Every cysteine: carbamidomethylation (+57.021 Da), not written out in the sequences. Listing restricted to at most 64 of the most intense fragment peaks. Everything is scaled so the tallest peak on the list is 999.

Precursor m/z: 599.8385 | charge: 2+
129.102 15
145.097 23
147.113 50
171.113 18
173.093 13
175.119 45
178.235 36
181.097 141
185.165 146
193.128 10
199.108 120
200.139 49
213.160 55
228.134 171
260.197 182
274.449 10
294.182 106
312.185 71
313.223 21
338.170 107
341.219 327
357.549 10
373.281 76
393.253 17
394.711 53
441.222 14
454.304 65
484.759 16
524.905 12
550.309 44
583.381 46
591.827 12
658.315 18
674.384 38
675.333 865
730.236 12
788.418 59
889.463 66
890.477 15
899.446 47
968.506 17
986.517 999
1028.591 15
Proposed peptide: VLPTIPHEHR
Chance of being right: 99%
Modifications: none; Formula: C54H87N17O14; Matched intensity: 66%; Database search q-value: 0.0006; Protein match: Coatomer subunit beta' (LOC113504086, A0A7E5WNS7); Taxon: Trichoplusia ni; Observed mass: 1197.662 Da
Fragment assignments: y1 175.119, y3 441.222, y5 675.333, y5²⁺ 338.170, y6 788.418, y6²⁺ 394.711, y7 889.463, y8 986.517, y9²⁺ 550.309, b2 213.160, y8-H2O 968.506, y8-H2O²⁺ 484.759, b4-H2O 393.253, a2 185.165, internal PT-CO 171.113, internal PT-H2O 181.097, internal PT 199.108

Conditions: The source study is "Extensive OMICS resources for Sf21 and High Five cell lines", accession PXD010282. Species in the dataset: Spodoptera frugiperda and Trichoplusia ni. Sample details: strain: High Five; material: cells; extract: tryptic peptides, high pH reversed-phase prefractionated; method: MaxQuant Andromeda peak list, HCD FTMS. Enzymatic digestion was performed using trypsin. Note that fragments of known charge are reported as if singly charged.